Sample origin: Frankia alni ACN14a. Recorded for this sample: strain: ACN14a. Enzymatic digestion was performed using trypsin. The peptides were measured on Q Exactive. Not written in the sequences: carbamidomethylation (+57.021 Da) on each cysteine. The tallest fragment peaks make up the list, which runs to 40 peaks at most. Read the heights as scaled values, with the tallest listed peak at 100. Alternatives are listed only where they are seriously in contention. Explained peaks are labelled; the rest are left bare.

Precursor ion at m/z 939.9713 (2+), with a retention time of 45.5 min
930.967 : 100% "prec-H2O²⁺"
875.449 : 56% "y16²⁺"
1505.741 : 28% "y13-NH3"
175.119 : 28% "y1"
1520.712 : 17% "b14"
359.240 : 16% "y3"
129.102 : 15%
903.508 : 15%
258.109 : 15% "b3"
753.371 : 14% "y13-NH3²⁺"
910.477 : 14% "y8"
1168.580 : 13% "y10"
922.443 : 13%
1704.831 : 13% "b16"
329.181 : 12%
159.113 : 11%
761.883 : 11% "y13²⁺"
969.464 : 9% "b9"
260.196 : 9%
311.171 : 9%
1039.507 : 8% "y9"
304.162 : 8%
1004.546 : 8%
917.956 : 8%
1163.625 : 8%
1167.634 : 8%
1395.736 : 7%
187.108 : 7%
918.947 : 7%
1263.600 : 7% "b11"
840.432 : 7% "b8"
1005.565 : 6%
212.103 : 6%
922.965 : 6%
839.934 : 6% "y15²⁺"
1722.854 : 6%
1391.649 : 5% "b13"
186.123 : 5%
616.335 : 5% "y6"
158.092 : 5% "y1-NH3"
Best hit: EAGVPTREEFFGAELAR (prob. 99%)
Chemical formula: C83H127N23O27
Precursor mass error: +0.5 ppm
Matched intensity: 69%
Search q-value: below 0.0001
Source protein: NDP-hexose 3-C-methyltransferase protein (FRAAL6253, Q0RCE9)
Protein positions: 169-185
Organism: Frankia alni
Order not shown by the fragments: P5-R7, G12-A13, L15-A16